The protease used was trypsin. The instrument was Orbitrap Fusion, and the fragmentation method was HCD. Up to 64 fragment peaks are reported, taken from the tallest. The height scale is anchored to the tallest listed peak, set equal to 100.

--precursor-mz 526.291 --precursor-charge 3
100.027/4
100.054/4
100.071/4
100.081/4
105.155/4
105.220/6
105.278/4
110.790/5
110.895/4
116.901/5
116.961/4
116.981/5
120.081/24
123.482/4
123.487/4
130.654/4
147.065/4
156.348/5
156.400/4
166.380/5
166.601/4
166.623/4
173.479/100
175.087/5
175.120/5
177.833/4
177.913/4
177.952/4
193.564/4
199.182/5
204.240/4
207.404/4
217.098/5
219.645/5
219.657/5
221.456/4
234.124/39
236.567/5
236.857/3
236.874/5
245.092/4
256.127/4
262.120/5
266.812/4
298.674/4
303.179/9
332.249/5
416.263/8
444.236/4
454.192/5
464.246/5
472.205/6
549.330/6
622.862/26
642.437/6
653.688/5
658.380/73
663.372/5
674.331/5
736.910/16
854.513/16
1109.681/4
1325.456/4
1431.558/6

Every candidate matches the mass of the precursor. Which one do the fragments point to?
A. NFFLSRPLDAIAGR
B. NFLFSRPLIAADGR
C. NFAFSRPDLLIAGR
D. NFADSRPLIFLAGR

Chosen: C (NFAFSRPDLLIAGR). How many b and y ions match? 5 for A, 3 for B, 9 for C and 6 for D.

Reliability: 0.99
Peak annotations:
- imm. F, 120.081
- y1, 175.120
- a2, 234.124
- b2-17, 245.092
- b2, 262.120
- y3, 303.179
- y4, 416.263
- y10^2, 549.330
- y11^2, 622.862
- y6, 642.437
- y12^2, 658.380
- y8, 854.513